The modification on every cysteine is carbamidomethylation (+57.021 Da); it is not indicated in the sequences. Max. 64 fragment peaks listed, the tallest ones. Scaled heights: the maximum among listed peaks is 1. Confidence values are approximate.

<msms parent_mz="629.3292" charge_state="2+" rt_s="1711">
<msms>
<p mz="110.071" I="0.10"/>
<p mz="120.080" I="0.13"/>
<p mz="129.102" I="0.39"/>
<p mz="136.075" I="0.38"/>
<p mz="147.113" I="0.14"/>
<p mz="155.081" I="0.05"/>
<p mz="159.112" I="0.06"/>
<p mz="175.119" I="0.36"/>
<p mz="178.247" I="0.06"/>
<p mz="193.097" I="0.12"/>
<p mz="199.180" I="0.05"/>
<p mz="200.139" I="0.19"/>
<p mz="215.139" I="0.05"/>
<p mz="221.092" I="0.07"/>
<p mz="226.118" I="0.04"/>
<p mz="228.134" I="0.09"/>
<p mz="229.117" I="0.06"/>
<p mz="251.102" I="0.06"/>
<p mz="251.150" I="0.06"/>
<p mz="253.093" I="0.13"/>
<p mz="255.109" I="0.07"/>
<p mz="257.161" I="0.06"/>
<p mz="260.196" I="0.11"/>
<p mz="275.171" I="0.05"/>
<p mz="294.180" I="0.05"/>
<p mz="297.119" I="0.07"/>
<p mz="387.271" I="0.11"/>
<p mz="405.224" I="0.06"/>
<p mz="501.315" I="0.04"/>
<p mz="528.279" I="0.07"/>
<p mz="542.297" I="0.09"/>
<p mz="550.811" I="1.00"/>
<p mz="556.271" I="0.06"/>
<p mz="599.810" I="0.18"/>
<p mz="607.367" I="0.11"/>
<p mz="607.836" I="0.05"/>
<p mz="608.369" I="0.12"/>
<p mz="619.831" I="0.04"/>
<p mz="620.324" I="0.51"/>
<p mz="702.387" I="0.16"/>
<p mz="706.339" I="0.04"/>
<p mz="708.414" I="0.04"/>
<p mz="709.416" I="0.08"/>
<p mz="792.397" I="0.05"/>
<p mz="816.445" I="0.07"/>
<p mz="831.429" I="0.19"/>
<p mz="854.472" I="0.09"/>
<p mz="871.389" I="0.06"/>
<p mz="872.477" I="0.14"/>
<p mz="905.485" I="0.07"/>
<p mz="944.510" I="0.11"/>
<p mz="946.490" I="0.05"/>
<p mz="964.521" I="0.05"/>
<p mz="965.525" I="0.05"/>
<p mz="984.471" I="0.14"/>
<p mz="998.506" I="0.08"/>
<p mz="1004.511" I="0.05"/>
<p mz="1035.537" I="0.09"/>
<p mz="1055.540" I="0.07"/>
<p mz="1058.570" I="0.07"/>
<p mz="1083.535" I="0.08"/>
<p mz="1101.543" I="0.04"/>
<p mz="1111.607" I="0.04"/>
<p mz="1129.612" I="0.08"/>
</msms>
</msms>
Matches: {"(ac)-DRIENSGGLVR": "65%", "another sequence or form": "35%"}
Peaks accounted for: 175.119 (y1), 387.271 (y3), 501.315 (y5), 702.387 (y7), 831.429 (y8), 944.510 (y9), 550.811 (y10^2), 556.271 (b4), 871.389 (b8), 984.471 (b9), 1083.535 (b10), 257.161 (y2-17), 542.297 (y10-17^2), 297.119 (b2-17), 528.279 (a4), 1055.540 (a10), 620.324 (precursor-18^2), 228.134 (internal GGL)

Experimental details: Organism(s): Prevotella intermedia ATCC 25611 = DSM 20706. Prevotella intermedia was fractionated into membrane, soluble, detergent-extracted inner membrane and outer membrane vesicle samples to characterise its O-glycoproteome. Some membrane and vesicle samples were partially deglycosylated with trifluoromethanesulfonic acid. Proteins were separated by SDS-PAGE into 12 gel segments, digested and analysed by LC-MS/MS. The sample: strain: ATCC 25611. Digestion enzyme: trypsin. These spectra were measured on Orbitrap Fusion Lumos.